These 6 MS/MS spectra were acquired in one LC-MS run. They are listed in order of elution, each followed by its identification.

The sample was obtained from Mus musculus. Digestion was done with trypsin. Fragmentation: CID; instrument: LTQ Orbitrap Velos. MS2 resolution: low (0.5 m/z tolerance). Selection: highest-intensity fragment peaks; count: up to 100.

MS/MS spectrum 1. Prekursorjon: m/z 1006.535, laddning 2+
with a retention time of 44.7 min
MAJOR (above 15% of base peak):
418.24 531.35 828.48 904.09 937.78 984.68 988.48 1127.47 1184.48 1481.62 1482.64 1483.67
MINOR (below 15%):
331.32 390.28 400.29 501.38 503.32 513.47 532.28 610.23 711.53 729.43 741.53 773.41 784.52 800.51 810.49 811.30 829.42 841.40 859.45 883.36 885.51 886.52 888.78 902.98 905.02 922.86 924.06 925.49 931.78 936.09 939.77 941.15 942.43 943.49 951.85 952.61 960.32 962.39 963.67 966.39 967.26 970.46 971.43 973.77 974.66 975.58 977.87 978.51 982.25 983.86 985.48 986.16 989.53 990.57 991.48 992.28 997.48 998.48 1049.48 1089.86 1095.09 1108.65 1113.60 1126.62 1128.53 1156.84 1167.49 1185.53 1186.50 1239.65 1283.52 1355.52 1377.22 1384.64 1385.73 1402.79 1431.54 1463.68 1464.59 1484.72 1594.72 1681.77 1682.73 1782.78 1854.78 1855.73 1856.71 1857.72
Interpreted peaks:
773.41: y7
1127.47: y11
1184.48: y12 +G
1283.52: y13 +V
1481.62: y15 +PT
1594.72: y16 +L
1681.77: y17 +S
841.40: y17^2
418.24: b2 +[TMT6plex]-TS
531.35: b3 +L
729.43: b5 +PT
828.48: b6 +V
885.51: b7 +G
1126.62: b10 +PSG
1239.65: b11 +L
1402.79: b12 +Y
1167.49: y12-NH3
1463.68: y15-H2O
400.29: b2-H2O
810.49: b6-H2O
1108.65: b10-H2O
390.28: a2
503.32: a3
800.51: a6
997.48: precursor-H2O^2
532.28: b3+i
811.30: b6-H2O+i
829.42: b6+i
886.52: b7+i
1128.53: y11+i
1185.53: y12+i
1482.64: y15+i
1682.73: y17+i
First choice: [TMT6plex]-TSLPTVGPSGLYSSSSSR (confidence 99%)
Mods: a TMT 6/10/11-plex tag on the N-terminus
Chemical formula: C83[13C]4H143N22[15N]O31
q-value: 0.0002
Organism: Mus musculus

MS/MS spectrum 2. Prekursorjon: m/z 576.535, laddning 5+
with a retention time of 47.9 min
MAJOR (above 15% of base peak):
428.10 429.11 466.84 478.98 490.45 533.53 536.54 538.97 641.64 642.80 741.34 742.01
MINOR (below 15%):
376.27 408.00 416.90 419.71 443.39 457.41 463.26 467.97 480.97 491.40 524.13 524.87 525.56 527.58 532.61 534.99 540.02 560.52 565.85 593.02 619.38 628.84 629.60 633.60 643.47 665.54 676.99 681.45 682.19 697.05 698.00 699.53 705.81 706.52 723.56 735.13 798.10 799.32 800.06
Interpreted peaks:
443.39: y6^2
478.98: y7^2 +A
536.54: y8^2 +D
593.02: y9^2 +L
641.64: y10^2 +P
428.10: y10^3
705.81: y11^2 +E
741.34: y12^2 +A
798.10: y13^2 +L
416.90: b3^2 +[TMT6plex]-MK[TMT6plex]N
538.97: b5^2 +PF
699.53: b8^2 +AHL
735.13: b9^2 +A
799.32: b10^2 +E
533.53: b10^3
First choice: [TMT6plex]-MK[TMT6plex]NPFAHLAEPLDAAQPGK[TMT6plex]R (confidence 99%)
Mods: a TMT 6/10/11-plex tag on the N-terminus, a TMT 6/10/11-plex tag on K2 and a TMT 6/10/11-plex tag on K19
Chemical formula: C121[13C]12H215N32[15N]3O33S
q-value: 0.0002
Organism: Mus musculus

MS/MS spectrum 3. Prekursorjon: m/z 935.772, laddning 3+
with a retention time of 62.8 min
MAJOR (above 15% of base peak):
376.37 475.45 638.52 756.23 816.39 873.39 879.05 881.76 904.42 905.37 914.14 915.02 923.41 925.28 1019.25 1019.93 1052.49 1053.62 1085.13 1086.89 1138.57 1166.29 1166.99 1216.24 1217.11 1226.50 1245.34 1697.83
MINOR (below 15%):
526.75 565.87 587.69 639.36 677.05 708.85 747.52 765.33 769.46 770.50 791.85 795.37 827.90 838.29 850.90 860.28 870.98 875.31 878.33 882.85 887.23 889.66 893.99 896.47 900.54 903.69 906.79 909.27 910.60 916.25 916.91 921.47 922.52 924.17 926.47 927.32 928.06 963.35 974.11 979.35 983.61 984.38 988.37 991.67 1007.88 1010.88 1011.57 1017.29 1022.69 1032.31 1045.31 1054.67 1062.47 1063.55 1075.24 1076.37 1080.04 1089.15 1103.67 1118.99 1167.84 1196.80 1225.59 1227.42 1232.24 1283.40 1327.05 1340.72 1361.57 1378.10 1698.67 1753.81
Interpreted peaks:
376.37: y1 +K[TMT6plex]
475.45: y2 +V
638.52: y3 +Y
769.46: y4 +M
526.75: y7^2 +PDA
878.33: y19^3
1062.47: b7
1225.59: b8 +Y
1753.81: b13
983.61: b15^2 +PD
1019.25: b16^2 +A
914.14: y14-H2O^2
916.91: b14-H2O^2
1166.29: y16^2 or b18^2
639.36: y3+i
First choice: [Acetyl]-MDGEEK[TMT6plex]TYGGC[Nethylmaleimide]EGPDAMYVK[TMT6plex] (confidence 99%)
Mods: acetylation on the N-terminus, a TMT 6/10/11-plex tag on K6, N-ethylmaleimide on C11 and a TMT 6/10/11-plex tag on K20
Chemical formula: C115[13C]8H187N25[15N]2O41S3
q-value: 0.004
Organism: Mus musculus

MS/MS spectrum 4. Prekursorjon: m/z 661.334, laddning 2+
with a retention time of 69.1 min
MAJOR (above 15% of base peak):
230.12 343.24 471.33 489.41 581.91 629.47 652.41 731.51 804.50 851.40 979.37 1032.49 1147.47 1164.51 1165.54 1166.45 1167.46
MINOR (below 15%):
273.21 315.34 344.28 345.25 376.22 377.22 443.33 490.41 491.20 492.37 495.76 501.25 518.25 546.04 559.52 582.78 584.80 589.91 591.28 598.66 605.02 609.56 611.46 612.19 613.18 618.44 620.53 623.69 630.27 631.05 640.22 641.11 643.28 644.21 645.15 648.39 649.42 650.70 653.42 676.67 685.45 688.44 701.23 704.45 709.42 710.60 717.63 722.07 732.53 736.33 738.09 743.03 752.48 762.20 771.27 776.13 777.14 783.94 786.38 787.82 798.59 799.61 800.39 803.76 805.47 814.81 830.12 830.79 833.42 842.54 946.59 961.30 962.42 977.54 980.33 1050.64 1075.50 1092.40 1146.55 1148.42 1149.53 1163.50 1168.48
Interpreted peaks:
518.25: y3 +C[Nethylmaleimide]DR
851.40: y5 +WF
979.37: y6 +Q
343.24: b1 +[TMT6plex]-L
471.33: b2 +Q
804.50: b4 +WF
1032.49: b5 +C[Nethylmaleimide]
1147.47: b6 +D
501.25: y3-NH3
833.42: y5-H2O
640.22: b3-NH3
786.38: b4-H2O
315.34: a1
443.33: a2
629.47: a3
652.41: precursor-H2O^2
641.11: b3-NH3+i
805.47: b4+i
980.33: y6+i
1148.42: b6+i
First choice: [TMT6plex]-LQWFC[Nethylmaleimide]DR (confidence 85%)
Mods: a TMT 6/10/11-plex tag on the N-terminus and N-ethylmaleimide on C5
Chemical formula: C58[13C]4H89N14[15N]O15S
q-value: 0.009
Organism: Mus musculus

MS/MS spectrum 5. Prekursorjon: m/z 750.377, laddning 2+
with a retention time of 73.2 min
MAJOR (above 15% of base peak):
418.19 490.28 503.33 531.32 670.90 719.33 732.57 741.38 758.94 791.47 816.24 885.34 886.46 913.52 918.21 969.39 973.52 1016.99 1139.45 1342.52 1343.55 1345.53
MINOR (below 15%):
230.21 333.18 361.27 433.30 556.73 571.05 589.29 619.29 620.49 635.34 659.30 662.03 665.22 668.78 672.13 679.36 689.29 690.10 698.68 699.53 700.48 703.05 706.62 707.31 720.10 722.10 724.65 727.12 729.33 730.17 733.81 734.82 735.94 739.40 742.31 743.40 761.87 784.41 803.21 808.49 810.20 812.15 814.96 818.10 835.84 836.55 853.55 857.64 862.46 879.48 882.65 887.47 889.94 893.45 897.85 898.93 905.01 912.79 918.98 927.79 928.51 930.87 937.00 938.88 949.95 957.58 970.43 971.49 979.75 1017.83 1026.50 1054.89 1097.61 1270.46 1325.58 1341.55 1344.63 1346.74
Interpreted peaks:
969.39: y7
1139.45: y9 +GI
361.27: b1 +[TMT6plex]-M
418.19: b2 +G
1026.50: b7
1097.61: b8 +A
1325.58: b9 +C[Nethylmaleimide]
333.18: a1
503.33: a3
531.32: b3 or y4
970.43: y7+i
First choice: [TMT6plex]-MGIPIC[Nethylmaleimide]GAC[Nethylmaleimide]R (confidence 99%)
Mods: a TMT 6/10/11-plex tag on the N-terminus, N-ethylmaleimide on C6 and N-ethylmaleimide on C9
Chemical formula: C61[13C]4H107N16[15N]O17S3
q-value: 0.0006
Organism: Mus musculus

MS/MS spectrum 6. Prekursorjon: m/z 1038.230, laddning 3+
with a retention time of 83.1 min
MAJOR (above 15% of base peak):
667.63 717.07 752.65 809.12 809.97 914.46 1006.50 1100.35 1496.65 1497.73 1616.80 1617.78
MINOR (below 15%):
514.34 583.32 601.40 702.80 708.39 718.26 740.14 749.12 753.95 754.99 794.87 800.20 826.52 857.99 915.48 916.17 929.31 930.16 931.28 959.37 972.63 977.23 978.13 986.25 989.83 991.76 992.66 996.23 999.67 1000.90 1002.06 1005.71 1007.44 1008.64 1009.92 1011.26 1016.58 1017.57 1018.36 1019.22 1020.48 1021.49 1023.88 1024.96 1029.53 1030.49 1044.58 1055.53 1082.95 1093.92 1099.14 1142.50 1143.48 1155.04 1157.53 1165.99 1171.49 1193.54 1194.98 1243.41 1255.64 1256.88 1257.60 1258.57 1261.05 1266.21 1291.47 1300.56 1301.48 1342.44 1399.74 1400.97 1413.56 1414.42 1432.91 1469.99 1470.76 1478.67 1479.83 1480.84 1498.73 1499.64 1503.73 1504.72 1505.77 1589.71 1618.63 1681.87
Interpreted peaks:
514.34: y4
601.40: y5 +S
914.46: y8 +NAQ
1029.53: y9 +D
1142.50: y10 +L
1255.64: y11 +I
1399.74: y13 +GS
1496.65: y14 +P
749.12: y14^2
667.63: b10^2
717.07: b11^2 +V
1503.73: b12 +A
752.65: b12^2
1616.80: b13 +L
809.12: b13^2
986.25: b17^2
1100.35: b19^2 +LD
1256.88: b22^2 +NAQ
1413.56: b25^2 +SPE
583.32: y5-H2O
1478.67: y14-H2O
977.23: b17-H2O^2
800.20: y7 or b13-H2O^2
915.48: y8+i
1030.49: y9+i
1143.48: y10+i
1479.83: y14-H2O+i
1497.73: y14+i
1504.72: b12+i
First choice: [TMT6plex]-SNQGRPYTLSVALPGSILDNAQSPELR (confidence 99%)
Mods: a TMT 6/10/11-plex tag on the N-terminus
Chemical formula: C132[13C]4H223N38[15N]O44
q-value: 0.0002
Organism: Mus musculus